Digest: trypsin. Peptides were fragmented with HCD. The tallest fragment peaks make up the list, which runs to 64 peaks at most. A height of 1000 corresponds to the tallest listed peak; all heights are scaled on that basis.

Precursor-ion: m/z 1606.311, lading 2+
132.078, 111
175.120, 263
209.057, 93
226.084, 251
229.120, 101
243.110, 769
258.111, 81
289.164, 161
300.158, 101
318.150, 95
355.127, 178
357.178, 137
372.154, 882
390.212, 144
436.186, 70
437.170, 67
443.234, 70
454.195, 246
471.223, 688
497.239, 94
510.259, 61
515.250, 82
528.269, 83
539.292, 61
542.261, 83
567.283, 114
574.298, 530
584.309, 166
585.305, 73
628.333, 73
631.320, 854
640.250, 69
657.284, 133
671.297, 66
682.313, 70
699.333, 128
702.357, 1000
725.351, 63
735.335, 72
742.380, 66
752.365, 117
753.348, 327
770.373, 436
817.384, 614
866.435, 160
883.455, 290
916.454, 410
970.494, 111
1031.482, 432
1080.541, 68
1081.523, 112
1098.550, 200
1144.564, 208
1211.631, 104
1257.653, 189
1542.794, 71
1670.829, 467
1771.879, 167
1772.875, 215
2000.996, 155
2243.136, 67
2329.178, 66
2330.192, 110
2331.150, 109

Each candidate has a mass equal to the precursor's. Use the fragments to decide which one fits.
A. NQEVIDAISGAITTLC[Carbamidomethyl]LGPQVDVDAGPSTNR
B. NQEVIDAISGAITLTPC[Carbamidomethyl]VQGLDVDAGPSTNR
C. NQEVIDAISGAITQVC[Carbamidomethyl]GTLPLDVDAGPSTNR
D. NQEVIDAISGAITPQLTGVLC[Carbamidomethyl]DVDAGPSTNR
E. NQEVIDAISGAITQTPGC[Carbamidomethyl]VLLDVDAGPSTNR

NQEVIDAISGAITQTPGC[Carbamidomethyl]VLLDVDAGPSTNR (E).

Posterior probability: 99%
Fragment matches:
702.357  y7+
372.154  b3+
631.320  y6+
243.110  b2+
471.223  b4+
817.384  y8+
574.298  y5+
1670.829  y16+
770.373  b7+
1031.482  y10+
916.454  y9+
753.348  b7-NH3+
883.455  b8+
175.120  y1+
226.084  b2-NH3+
454.195  b4-NH3+
1772.875  y17+ 13C
1144.564  y11+
1098.550  b11+
1257.653  y12+
355.127  b3-NH3+
1771.879  y17+
584.309  b5+
289.164  y2+
866.435  b8-NH3+
2000.996  y19+
390.212  y3+
357.178  QEV internal
699.333  b6+
752.365  b7-H2O+
567.283  b5-NH3+
1081.523  b11-NH3+
970.494  b9+
2330.192  y23+ 13C
1211.631  b12+
300.158  IDA internal
229.120  EV internal
258.111  QE internal
682.313  b6-NH3+
1080.541  b11-H2O+
2329.178  y23+
742.380  a7+